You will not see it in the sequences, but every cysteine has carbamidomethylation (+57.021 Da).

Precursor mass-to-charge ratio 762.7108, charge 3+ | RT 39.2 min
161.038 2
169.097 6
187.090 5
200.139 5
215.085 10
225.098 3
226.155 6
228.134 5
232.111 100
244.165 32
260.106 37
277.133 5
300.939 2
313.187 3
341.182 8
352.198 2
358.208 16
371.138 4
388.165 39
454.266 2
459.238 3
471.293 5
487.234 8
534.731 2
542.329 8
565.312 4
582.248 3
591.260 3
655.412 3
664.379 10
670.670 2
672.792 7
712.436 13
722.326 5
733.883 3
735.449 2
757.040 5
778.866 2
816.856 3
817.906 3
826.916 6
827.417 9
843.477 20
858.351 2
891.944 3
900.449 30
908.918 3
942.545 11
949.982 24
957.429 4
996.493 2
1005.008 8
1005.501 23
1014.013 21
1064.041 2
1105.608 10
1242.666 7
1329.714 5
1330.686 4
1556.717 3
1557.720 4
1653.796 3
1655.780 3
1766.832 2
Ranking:
  CVQVFEGHSHYVMGLAINPK | high
PTMs: only the fixed ones; Molecular formula: C102H156N28O28S2; Precursor error: +0.9 ppm; Matched intensity: 83%; Bonds covered: 16 of 19
Peak annotations:
161.038 2 none
169.097 6 none
187.090 5 none
200.139 5 int. VQ-CO
215.085 10 none
225.098 3 int. HS
226.155 6 y2-H2O
228.134 5 int. VQ
232.111 100 a2
244.165 32 y2
260.106 37 b2
277.133 5 none
300.939 2 none
313.187 3 none
341.182 8 y3-NH3
352.198 2 none
358.208 16 y3
371.138 4 b3-NH3
388.165 39 b3
454.266 2 y4-NH3
459.238 3 a4
471.293 5 y4
487.234 8 b4
534.731 2 none
542.329 8 y5
565.312 4 none
582.248 3 none
591.260 3 b10++
655.412 3 y6
664.379 10 none
670.670 2 none
672.792 7 b11++
712.436 13 y7
722.326 5 b12++
733.883 3 y13++
735.449 2 none
757.040 5 parent-NH3+++
778.866 2 none
816.856 3 none
817.906 3 y15-H2O++
826.916 6 y15++
827.417 9 y15++ iso1
843.477 20 y8
858.351 2 none
891.944 3 y16-NH3++
900.449 30 y16++
908.918 3 none
942.545 11 y9
949.982 24 y17++
957.429 4 b8
996.493 2 none
1005.008 8 y18-H2O++
1005.501 23 y18-NH3++
1014.013 21 y18++
1064.041 2 none
1105.608 10 y10
1242.666 7 y11
1329.714 5 none
1330.686 4 none
1556.717 3 none
1557.720 4 none
1653.796 3 none
1655.780 3 none
1766.832 2 none

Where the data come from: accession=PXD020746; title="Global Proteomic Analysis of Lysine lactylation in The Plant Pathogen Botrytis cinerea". The digesting enzyme was trypsin. Acquisition: HCD on Q Exactive HF.